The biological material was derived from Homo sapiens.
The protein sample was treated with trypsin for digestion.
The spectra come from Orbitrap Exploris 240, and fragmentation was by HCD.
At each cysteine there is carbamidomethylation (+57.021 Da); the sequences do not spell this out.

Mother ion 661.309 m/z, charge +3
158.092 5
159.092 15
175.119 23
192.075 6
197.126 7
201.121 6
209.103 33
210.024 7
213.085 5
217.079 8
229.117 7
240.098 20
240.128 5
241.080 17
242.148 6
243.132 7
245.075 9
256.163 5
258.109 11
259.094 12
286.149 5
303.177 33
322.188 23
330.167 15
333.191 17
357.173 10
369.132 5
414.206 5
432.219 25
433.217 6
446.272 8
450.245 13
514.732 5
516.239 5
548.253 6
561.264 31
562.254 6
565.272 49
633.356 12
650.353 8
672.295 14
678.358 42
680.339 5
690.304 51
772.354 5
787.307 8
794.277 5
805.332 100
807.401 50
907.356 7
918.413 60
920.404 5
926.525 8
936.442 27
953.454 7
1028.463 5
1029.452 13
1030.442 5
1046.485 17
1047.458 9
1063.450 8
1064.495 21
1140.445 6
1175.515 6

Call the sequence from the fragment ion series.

In neutral form, the 3+ precursor at m/z 661.309 has a mass of 1980.905 Da.

Reading the y ions from the C-terminus, with water plus a proton (19.018) as the start:
y1 175.119: +156.101 = R
y? 303.177: +128.058 = possibly Q, or A + G
y? 432.219: +129.042 = E
y? 561.264: +129.045 = E
y? 690.304: +129.040 = E
y? 805.332: +115.028 = D
y? 918.413: +113.081 = L/I
y? 1175.515: +257.102 = possibly A + W, or C(+57.02) + P, or E + Q
The whole peptide (MH+) lies 806.40 above the last y ion, matching a stretch of undetermined residues

b series | from N-terminus | start H+ (1.007):
b2 209.103: +208.096 = possibly A + H
b3 322.188: +113.085 = L/I
b4 450.245: +128.057 = Q
b5 565.272: +115.027 = D
b6 678.358: +113.086 = L/I
b7 807.401: +129.043 = E
b8 936.442: +129.041 = E
b9 1064.495: +128.053 = Q

Combined: [gap 208.096]LQDLEEQLDEEE[gap 128.058]R. These steps give only the mass of each gap. L is written for L/I.

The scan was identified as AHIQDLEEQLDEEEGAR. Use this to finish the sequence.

AH weighs 208.096, for the gap of 208.096.
GA weighs 128.059, for the gap of 128.058.
The whole peptide comes to 1980.902 Da, against 1980.905 measured.

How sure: high, 99%
Assignments: 158.092 y1-17; 175.119 y1; 201.121 int DL-28; 209.103 b2; 229.117 int DL; 240.098 int EQ-18; 241.080 int EE-18; 242.148 int IQ; 243.132 int LE; 245.075 int DE; 258.109 int EQ; 259.094 int EE; 286.149 y3-17; 303.177 y3; 322.188 b3; 414.206 y4-18; 432.219 y4; 433.217 b4-17; 450.245 b4; 514.732 y9-18^2; 561.264 y5; 565.272 b5; 672.295 y6-18; 678.358 b6; 690.304 y6; 805.332 y7; 807.401 b7; 918.413 y8; 936.442 b8; 1028.463 y9-18; 1029.452 y9-17; 1064.495 b9; 1175.515 y10